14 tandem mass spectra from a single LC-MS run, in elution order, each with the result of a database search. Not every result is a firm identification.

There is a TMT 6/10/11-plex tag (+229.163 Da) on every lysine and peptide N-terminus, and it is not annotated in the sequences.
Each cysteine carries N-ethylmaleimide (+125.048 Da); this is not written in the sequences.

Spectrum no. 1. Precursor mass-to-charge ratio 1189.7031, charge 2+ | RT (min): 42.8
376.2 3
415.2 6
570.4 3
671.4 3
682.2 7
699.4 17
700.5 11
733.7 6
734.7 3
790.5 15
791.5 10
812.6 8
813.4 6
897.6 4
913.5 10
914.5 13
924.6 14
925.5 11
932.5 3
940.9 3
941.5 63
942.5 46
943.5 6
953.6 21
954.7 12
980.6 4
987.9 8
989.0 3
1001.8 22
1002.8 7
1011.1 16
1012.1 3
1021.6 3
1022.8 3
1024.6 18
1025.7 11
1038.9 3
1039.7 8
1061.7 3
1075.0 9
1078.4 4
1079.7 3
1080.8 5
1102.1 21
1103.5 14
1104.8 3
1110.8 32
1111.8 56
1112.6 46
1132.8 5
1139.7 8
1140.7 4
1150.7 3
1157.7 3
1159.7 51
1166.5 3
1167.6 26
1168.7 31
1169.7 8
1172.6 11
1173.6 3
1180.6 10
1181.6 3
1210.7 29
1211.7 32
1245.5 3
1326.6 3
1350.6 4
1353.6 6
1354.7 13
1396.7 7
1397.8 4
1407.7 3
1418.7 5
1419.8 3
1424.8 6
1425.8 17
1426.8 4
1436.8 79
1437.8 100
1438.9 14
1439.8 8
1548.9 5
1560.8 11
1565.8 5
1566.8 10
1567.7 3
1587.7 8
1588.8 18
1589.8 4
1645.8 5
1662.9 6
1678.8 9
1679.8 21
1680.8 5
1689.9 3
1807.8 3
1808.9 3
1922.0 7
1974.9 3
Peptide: ARLEIEPEWAYGKK selected as M+1
ID confidence: 0.99
Marked peaks: y1 (376.2), b3 (570.4), a4 (671.4), b4-17 (682.2), b4 (699.4), y3 (790.5), y3+i (791.5), b5 (812.6), a6 (913.5), b6-17 (924.6), b6-17+i (925.5), b6 (941.5), b6+i (942.5), y4 (953.6), y4+i (954.7), b13^2 (1001.8), b7-17 (1021.6), y5 (1024.6), y5+i (1025.7), a8 (1139.7), b8-17 (1150.7), b8 (1167.6), y6 (1210.7), b9 (1353.6), a10 (1396.7), b10-17 (1407.7), y8-18 (1418.7), b10 (1424.8), y8 (1436.8), y9 (1565.8), b11 (1587.7), y10 (1678.8)

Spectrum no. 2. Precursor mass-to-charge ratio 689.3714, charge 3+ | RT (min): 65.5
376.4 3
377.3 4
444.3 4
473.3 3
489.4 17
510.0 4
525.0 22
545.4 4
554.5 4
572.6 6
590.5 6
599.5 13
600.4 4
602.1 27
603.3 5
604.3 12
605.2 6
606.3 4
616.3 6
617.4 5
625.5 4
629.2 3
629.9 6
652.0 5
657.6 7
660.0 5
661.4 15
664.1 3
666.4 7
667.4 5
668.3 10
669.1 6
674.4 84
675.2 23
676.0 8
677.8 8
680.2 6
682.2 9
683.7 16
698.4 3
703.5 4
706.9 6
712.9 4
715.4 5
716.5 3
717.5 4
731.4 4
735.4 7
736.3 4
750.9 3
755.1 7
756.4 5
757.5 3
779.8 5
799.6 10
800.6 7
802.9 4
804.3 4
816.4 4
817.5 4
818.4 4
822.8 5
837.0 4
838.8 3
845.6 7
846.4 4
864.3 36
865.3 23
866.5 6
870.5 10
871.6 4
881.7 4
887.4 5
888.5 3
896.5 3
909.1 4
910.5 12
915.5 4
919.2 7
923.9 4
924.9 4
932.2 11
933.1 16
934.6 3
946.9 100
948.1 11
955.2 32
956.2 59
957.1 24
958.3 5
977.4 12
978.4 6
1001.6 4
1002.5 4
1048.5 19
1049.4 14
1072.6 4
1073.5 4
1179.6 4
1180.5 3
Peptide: FS(+27.99)NEEIAMATVTALRR
ID confidence: 0.85
Marked peaks: b1 (377.3), b6^2 (489.4), y5-17 (599.5), y5-17+i (600.4), y11^2 (602.1), y5 (616.3), prec-18^3 (683.7), y6 (715.4), b4 (735.4), b4+i (736.3), y7-17 (799.6), y7 (816.4), b5 (864.3), b5+i (865.3), y8-17 (870.5), y8-17+i (871.6), b15^2 (946.9), b6 (977.4), b6+i (978.4), b7 (1048.5), b7+i (1049.4), b8 (1179.6), b8+i (1180.5)

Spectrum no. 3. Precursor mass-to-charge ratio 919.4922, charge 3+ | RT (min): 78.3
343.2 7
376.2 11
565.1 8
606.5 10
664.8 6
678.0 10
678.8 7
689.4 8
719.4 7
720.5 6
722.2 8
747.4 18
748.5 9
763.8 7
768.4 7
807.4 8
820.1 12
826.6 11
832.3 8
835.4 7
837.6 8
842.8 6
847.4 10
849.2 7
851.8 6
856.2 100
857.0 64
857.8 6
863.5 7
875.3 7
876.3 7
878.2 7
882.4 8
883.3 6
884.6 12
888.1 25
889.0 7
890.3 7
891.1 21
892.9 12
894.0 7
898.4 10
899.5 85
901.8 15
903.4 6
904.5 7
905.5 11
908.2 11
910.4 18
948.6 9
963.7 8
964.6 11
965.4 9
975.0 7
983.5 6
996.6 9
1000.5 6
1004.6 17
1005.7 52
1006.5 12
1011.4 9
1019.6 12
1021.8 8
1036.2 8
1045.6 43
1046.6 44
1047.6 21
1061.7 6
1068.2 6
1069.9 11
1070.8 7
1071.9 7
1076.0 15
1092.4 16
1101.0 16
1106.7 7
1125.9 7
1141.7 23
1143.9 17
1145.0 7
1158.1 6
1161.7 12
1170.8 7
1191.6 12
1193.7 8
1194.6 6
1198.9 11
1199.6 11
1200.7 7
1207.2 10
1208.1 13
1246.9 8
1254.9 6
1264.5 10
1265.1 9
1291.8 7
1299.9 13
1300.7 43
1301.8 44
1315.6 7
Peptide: unknown

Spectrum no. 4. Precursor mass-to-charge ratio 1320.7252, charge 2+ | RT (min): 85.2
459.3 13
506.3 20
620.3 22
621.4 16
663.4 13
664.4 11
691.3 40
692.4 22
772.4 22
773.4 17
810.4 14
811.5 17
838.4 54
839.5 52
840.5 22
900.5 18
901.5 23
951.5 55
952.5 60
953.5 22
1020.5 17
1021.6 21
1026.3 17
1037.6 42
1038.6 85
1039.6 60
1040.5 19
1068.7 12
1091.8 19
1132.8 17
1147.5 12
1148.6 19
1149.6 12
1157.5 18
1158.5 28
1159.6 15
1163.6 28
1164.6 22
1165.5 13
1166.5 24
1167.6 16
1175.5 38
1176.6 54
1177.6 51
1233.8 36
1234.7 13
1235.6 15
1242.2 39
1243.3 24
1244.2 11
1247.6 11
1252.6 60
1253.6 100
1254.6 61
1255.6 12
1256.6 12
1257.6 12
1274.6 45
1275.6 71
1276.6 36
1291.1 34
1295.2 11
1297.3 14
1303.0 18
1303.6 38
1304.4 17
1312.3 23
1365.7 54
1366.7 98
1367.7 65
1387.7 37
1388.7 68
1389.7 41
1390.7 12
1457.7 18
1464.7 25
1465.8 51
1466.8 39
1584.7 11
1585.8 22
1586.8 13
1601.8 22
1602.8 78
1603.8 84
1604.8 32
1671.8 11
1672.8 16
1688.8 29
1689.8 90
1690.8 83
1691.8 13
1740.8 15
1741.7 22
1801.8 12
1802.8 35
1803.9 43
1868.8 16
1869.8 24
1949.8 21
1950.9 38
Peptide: FENAFLSHVISQHQSLLGNIR selected as M+1
ID confidence: 0.85
Alternatives: FEN(+0.98)AFLSHVISQHQSLLGNIR (confidence 0.05)
Either deamidation, or the instrument picked a heavier isotope.
Marked peaks, taking the likeliest candidate: y4 (459.3), b2 (506.3), b3 (620.3), a4 (663.4), b4 (691.3), b4+i (692.4), y7 (772.4), a5 (810.4), b5 (838.4), y8 (900.5), y16^2 (901.5), b6 (951.5), b7-18 or y9-17 (1020.5), y9 (1037.6), b7 (1038.6), b7+i (1039.6), a8 or y10-18 (1147.5), y10-17 (1148.6), y10-17+i (1149.6), b8-18 (1157.5), b8-17 (1158.5), b8-17+i (1159.6), b8 (1175.5), b19^2 (1176.6), y11 (1252.6), b9-18 (1256.6), b9-17 (1257.6), b9 (1274.6), y12 (1365.7), b10 (1387.7), b11-17 (1457.7), y13 (1464.7), b12-18 or y14-17 (1584.7), b12-17 (1585.8), b12-17+i (1586.8), y14 (1601.8), b12 (1602.8), b12+i (1603.8), y15 (1688.8), y16 (1801.8)

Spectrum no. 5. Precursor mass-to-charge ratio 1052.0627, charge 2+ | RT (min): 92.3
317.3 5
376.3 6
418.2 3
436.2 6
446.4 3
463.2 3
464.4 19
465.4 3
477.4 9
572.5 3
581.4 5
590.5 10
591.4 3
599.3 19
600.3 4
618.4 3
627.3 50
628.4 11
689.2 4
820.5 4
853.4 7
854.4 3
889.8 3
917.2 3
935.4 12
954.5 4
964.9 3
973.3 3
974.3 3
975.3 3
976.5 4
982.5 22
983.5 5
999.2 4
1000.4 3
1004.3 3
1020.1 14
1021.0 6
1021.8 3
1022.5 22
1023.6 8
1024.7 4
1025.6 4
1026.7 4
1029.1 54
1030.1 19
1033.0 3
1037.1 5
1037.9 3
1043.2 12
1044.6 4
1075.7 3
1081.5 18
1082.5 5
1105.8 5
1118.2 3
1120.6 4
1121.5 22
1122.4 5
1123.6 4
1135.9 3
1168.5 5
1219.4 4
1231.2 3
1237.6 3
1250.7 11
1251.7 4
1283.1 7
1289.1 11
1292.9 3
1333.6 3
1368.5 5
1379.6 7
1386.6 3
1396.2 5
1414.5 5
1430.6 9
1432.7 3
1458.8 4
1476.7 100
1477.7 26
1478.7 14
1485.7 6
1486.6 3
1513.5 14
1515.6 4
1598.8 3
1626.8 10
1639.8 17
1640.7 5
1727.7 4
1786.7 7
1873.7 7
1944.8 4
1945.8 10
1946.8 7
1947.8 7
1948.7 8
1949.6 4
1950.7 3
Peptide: SFYPEEVSS(+27.99)MVLTK
ID confidence: 0.85
Marked peaks: b1 (317.3), y1 (376.3), a2 (436.2), b2-18 (446.4), b2 (464.4), b2+i (465.4), y2 (477.4), y3-18 (572.5), y3 (590.5), y3+i (591.4), a3 (599.3), b3 (627.3), b3+i (628.4), y5 (820.5), b5 (853.4), b5+i (854.4), y6 (935.4), a6 (954.5), b6 (982.5), b6+i (983.5), y7 (1022.5), y7+i (1023.6), prec-18^2 (1043.2), b7 (1081.5), b7+i (1082.5), y8 (1121.5), y8+i (1122.4), b8 (1168.5), y9 (1250.7), y9+i (1251.7), y10 (1379.6), a10 (1386.6), b10 (1414.5), y11-18 (1458.8), y11 (1476.7), y11+i (1477.7), a11 (1485.7), b11 (1513.5), a12 (1598.8), b12 (1626.8), y12 (1639.8), y12+i (1640.7), b13 (1727.7)

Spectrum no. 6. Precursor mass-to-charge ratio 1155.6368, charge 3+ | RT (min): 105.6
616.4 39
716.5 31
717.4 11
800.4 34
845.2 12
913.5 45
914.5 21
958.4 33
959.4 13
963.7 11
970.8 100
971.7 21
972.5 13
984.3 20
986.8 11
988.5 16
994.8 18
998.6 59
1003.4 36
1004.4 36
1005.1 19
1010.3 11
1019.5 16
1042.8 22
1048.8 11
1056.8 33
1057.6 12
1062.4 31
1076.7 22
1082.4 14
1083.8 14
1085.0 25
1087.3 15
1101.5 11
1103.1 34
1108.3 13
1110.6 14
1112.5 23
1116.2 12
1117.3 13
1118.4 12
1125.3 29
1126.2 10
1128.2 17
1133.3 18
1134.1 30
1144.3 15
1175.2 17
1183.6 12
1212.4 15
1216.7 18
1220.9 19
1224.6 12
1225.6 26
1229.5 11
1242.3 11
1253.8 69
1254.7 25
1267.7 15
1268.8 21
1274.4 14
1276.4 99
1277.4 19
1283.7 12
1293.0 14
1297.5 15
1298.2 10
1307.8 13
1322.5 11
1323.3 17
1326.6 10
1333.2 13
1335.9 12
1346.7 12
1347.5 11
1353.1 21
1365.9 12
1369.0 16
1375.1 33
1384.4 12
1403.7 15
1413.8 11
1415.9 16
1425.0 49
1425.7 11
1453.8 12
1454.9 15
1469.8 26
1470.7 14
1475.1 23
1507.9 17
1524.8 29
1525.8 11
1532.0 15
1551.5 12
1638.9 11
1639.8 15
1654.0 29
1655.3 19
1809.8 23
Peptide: GDVDLALPN(+0.98)VEGDLKGPEIDIEGPEGK
ID confidence: 0.80
Marked peaks: b4 (616.4), y5 (716.5), y5+i (717.4), b6 (800.4), b7 (913.5), b7+i (914.5), y7 (958.4), y7+i (959.4), y14^2 (970.8), b15^2 (998.6), y16^2 (1056.8), b10 (1224.6), y21^2 (1333.2), y22^2 (1369.0), b22^2 (1375.1), b23^2 (1403.7), y23^2 (1425.0), y12 (1469.8), y12+i (1470.7), b14 (1638.9)

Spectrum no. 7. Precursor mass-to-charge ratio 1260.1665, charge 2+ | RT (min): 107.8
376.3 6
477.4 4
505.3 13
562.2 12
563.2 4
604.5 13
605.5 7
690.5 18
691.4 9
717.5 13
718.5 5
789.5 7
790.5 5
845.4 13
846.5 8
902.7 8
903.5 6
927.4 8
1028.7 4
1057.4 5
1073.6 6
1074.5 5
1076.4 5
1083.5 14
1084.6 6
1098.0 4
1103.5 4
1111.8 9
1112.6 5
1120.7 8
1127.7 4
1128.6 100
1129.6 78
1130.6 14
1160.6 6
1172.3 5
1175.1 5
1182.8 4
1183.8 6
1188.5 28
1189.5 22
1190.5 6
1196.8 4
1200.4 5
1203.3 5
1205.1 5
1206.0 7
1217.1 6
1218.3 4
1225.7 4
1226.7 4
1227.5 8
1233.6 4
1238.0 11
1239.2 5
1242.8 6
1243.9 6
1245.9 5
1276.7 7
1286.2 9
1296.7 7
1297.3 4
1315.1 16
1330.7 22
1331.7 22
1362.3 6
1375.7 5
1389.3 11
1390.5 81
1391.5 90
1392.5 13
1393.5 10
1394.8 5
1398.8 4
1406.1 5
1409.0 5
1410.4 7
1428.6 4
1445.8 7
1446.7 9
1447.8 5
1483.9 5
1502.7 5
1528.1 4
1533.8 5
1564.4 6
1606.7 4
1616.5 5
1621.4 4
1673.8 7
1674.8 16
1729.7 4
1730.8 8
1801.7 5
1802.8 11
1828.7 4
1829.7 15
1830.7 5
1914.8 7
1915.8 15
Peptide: QFVLQCDSDPELVQWK selected as M+1
ID confidence: 0.95
Marked peaks: y1 (376.3), a2 (477.4), b2 (505.3), y2 (562.2), y2+i (563.2), b3 (604.5), b3+i (605.5), y3 (690.5), y3+i (691.4), b4 (717.5), b4+i (718.5), y4 (789.5), b5 (845.4), b5+i (846.5), y5 (902.7), b6 (1073.6), b6+i (1074.5), y7 (1128.6), y7+i (1129.6), a7 (1160.6), b7 (1188.5), b7+i (1189.5), y8-18 (1225.7), y9 (1330.7), y9+i (1331.7), b9 (1390.5), y10 (1445.8), y11 (1673.8), b12 (1729.7), y12 (1801.7)

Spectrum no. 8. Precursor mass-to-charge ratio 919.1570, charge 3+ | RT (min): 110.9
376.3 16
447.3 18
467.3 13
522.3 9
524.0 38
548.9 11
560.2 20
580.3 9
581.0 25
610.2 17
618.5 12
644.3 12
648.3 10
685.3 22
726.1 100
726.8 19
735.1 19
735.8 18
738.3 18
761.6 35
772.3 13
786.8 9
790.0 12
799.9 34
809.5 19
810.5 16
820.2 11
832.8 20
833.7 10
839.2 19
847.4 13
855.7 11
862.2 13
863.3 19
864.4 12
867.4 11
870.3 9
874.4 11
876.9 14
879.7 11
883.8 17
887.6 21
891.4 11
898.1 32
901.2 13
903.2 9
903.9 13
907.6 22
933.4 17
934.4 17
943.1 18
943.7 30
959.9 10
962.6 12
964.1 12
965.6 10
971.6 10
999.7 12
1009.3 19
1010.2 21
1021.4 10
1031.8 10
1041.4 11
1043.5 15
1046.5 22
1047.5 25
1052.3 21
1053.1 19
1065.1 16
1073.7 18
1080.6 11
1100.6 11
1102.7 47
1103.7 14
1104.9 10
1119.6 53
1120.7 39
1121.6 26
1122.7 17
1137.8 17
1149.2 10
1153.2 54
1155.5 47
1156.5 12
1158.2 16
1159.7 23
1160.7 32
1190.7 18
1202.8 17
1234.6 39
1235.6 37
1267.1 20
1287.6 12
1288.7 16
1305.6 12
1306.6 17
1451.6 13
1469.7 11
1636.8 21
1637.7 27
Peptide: NN(+0.98)QFQALLQYADPVNAQYAK
ID confidence: 0.45
Alternatives: NNQFQ(+0.98)ALLQYADPVNAQYAK (confidence 0.20); N(+0.98)NQFQALLQYADPVNAQYAK (confidence 0.20); NNQ(+0.98)FQALLQYADPVNAQYAK (confidence 0.15)
The site of the modification is ambiguous.
Marked peaks, taking the likeliest candidate: y1 (376.3), y2 (447.3), b7^2 (524.0), y8^2 (560.2), y3 (610.2), b10^2 (726.1), y11^2 (735.1), y4 (738.3), b11^2 (761.6), y5 (809.5), y13^2 (855.7), b13^2 (867.4), b6 (933.4), b7 (1046.5), b17^2 (1073.7), y8 (1119.6), y8+i (1120.7), y18^2 (1149.2), b18^2 (1155.5), b8 (1159.7), b19^2 (1190.7), y9 (1234.6), y9+i (1235.6), b9 (1287.6), y10-17 (1288.7), y10 (1305.6), b12 (1636.8)

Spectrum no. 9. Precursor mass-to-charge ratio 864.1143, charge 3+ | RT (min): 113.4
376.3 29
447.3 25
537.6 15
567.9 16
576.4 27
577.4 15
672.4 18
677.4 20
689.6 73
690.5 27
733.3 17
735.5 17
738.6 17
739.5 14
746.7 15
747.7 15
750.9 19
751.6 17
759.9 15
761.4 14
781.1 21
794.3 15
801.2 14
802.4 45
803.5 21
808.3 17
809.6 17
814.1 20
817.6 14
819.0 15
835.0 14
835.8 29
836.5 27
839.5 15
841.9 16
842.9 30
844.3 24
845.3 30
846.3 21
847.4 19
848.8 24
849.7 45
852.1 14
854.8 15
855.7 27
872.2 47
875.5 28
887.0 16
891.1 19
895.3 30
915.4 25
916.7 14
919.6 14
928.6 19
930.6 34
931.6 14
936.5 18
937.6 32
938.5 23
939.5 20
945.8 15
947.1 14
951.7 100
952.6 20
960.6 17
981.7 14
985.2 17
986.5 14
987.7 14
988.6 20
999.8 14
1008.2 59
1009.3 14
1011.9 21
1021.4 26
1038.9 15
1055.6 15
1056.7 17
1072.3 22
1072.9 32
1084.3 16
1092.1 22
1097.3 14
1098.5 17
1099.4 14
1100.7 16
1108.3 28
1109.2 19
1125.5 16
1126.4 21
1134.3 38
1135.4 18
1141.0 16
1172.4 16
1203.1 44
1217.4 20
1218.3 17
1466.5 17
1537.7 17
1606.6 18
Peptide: DGMLDDEEFALAS(+27.99)HLIEAK
ID confidence: 0.85
Marked peaks: y1 (376.3), y2 (447.3), y3 (576.4), y4-17 (672.4), y4 (689.6), y4+i (690.5), b11^2 or a5 (733.3), b5 (761.4), y5 (802.4), y5+i (803.5), b14^2 (895.3), b15^2 (951.7), b16^2 (1008.2), b17^2 (1072.9), b18^2 (1108.3), y8 (1125.5), b8 (1134.3), b8+i (1135.4)

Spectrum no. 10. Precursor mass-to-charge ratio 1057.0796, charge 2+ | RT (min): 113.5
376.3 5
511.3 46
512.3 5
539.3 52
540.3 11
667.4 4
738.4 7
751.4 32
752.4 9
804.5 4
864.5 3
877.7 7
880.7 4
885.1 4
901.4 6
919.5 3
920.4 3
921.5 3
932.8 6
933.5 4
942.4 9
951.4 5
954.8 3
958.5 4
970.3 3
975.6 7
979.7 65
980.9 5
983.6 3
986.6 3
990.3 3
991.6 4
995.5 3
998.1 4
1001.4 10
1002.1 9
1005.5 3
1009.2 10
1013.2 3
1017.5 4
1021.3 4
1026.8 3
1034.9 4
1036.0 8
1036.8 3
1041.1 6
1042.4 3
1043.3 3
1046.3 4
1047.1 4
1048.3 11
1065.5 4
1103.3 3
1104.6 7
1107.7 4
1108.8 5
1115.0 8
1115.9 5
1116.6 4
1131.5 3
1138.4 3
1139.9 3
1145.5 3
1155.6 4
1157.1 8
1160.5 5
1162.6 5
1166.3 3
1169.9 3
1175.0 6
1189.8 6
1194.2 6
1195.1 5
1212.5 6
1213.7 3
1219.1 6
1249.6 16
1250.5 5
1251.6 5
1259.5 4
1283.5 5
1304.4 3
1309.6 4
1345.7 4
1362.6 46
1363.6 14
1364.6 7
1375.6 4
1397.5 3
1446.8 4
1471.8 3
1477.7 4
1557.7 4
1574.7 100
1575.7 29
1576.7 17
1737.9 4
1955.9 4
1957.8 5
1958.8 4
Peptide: D(-18.01)LVPDLSNFYAQYK
ID confidence: 0.70
Alternatives: DLVPD(-18.01)LSNFYAQYK (confidence 0.15)
The site of the modification is ambiguous.
Marked peaks, taking the likeliest candidate: y1 (376.3), a3 (511.3), y2 or b3 (539.3), y3 (667.4), y4 (738.4), b5 (751.4), b5+i (752.4), b6 (864.5), y5 (901.4), b7-18 (933.5), b7 (951.4), b8 (1065.5), y7-17 (1145.5), y7 (1162.6), b9 (1212.5), b9+i (1213.7), y8 (1249.6), y8+i (1250.5), y9-17 (1345.7), y9 (1362.6), y9+i (1363.6), b10 (1375.6), b11 (1446.8), y10 (1477.7), y11 (1574.7), y11+i (1575.7), b13 (1737.9)

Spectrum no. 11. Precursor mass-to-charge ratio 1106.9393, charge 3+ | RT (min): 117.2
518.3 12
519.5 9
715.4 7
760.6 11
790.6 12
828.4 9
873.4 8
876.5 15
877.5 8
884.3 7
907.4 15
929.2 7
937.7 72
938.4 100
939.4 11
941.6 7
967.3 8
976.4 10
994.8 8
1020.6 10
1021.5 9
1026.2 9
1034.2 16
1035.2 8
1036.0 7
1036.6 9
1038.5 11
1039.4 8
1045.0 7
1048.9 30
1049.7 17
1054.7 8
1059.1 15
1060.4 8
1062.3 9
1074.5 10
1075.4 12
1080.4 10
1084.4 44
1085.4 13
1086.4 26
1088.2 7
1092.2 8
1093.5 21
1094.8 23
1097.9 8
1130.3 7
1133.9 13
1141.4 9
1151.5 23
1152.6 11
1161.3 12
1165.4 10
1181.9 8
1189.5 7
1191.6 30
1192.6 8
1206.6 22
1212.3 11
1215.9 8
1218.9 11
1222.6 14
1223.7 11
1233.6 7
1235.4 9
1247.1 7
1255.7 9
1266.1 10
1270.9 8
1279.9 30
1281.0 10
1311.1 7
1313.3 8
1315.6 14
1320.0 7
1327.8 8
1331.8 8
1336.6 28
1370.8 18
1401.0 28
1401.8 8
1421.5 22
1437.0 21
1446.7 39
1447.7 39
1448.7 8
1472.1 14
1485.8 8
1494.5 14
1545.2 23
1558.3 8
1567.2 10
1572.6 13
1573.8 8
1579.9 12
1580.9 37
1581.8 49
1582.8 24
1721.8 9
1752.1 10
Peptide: TFTTQETITN(+0.98)AETAKEWFLEAAK
ID confidence: 0.90
Marked peaks: y3 (518.3), y5 (760.6), y9^2 or b5-18 (790.6), y11^2 (876.5), y6 (907.4), y13^2 (976.4), y14^2 (1034.2), b7 (1038.5), b7+i (1039.4), b15^2 (1048.9), y15^2 (1084.4), y7 (1093.5), y16^2 (1141.4), b8 (1151.5), b8+i (1152.6), y17^2 (1191.6), b17^2 (1206.6), y8 (1222.6), y8+i (1223.7), y18-18^2 (1247.1), y19-18^2 (1311.1), y19^2 (1320.0), b19-18^2 (1327.8), b19^2 (1336.6), y20^2 (1370.8), y21^2 (1421.5), b21^2 (1437.0), b22^2 (1472.1), y22-18^2 (1485.8), y9 (1579.9), b14-18 (1721.8), y11 (1752.1)

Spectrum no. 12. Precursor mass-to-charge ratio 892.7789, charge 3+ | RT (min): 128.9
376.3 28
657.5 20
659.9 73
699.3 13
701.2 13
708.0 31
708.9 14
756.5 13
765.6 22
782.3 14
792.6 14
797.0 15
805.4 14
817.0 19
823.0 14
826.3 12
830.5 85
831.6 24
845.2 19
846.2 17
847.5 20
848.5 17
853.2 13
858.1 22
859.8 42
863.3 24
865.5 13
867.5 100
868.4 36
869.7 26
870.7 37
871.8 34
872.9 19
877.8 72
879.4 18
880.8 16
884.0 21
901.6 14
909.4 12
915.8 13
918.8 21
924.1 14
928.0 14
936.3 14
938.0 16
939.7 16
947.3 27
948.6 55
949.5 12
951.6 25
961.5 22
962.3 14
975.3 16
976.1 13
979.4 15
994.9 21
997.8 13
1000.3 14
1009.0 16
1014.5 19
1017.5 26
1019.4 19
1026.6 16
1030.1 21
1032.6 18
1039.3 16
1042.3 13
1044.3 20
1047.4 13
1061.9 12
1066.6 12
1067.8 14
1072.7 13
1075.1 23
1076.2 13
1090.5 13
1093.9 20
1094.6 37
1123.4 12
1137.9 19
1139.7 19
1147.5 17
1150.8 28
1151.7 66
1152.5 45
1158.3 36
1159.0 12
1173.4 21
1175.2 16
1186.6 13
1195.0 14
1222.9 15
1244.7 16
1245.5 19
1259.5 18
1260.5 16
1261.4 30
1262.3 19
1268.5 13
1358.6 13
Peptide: unidentified

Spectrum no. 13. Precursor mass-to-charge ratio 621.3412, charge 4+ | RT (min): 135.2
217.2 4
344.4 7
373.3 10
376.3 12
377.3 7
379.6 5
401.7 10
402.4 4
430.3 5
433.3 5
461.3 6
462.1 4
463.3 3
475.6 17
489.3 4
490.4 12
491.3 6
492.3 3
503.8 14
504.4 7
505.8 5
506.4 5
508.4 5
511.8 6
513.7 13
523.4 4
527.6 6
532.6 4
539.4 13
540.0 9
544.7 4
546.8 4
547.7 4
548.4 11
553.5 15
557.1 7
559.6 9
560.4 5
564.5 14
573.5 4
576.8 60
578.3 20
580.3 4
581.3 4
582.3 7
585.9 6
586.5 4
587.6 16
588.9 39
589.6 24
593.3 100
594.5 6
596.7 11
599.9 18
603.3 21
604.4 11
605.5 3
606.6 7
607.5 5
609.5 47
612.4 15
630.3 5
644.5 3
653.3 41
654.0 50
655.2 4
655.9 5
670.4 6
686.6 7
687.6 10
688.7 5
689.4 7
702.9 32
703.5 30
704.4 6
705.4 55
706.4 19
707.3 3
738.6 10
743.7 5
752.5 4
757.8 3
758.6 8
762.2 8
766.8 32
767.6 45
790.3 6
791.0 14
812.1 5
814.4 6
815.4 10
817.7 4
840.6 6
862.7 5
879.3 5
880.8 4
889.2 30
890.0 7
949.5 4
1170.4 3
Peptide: FLSQPFQVAEVFTGHMGK selected as M+1
ID confidence: 0.90
Marked peaks: y1 (376.3), y2 (433.3), b2 (490.4), y7^2 (503.8), b7^2 (539.4), y8^2 (553.5), y3 (564.5), b8^2 (588.9), y14^3 (593.3), y10^2 (653.3), y11^2 (702.9), b4 (705.4), b4+i (706.4), b11^2 (738.6), y5 (758.6), y12^2 (766.8), y14^2 (889.2), b6 (949.5)

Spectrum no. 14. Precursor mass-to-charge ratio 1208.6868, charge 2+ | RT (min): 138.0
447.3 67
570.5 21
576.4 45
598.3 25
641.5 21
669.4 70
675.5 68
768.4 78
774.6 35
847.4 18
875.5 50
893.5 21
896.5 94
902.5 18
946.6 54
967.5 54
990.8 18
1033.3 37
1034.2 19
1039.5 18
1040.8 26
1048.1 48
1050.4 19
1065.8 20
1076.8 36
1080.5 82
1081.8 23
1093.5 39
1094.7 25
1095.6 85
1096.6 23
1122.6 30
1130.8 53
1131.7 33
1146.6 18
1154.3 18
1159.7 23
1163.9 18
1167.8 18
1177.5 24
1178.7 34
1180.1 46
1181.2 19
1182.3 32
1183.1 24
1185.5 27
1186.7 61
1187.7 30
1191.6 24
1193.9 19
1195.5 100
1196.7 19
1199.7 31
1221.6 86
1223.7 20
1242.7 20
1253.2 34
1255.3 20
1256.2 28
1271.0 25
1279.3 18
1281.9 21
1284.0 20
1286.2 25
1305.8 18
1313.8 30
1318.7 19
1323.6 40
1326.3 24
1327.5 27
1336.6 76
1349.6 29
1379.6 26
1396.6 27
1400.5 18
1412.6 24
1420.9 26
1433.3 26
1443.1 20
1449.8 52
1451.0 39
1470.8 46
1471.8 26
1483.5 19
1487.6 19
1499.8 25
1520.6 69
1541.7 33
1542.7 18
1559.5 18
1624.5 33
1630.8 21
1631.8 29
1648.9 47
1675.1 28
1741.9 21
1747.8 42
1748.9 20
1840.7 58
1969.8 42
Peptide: SGE(-18.01)LAVQALDQFATVVEAK
ID confidence: 0.55
Alternatives: S(-18.01)GELAVQALDQFATVVEAK (confidence 0.30)
The site of the modification is ambiguous.
Marked peaks, taking the likeliest candidate: y2 (447.3), y3 (576.4), b4 (598.3), a5 (641.5), b5 (669.4), y4 (675.5), b6 (768.4), y5 (774.6), y6 (875.5), b7 (896.5), y7 (946.6), b8 (967.5), y18^2 (1050.4), b9 (1080.5), y8 (1093.5), y8+i (1094.7), b10-18 (1177.5), b10 (1195.5), prec-18^2 (1199.7), y9 (1221.6), b11-18 (1305.8), y10-18 (1318.7), b11 (1323.6), y10 (1336.6), y11 (1449.8), y11+i (1451.0), b12 (1470.8), b12+i (1471.8), y12 (1520.6), b13 (1541.7), b13+i (1542.7), y13-18 (1630.8), y13-17 (1631.8), y13 (1648.9), b15 (1741.9), y14 (1747.8), y14+i (1748.9)

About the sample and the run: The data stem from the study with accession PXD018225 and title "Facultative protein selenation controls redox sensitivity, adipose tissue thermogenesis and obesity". In terms of species, the sample is from Mus musculus. Digested with trypsin. The instrument in this experiment was LTQ Orbitrap Velos; ions were fragmented by CID. MS2 resolution: low (0.5 m/z tolerance).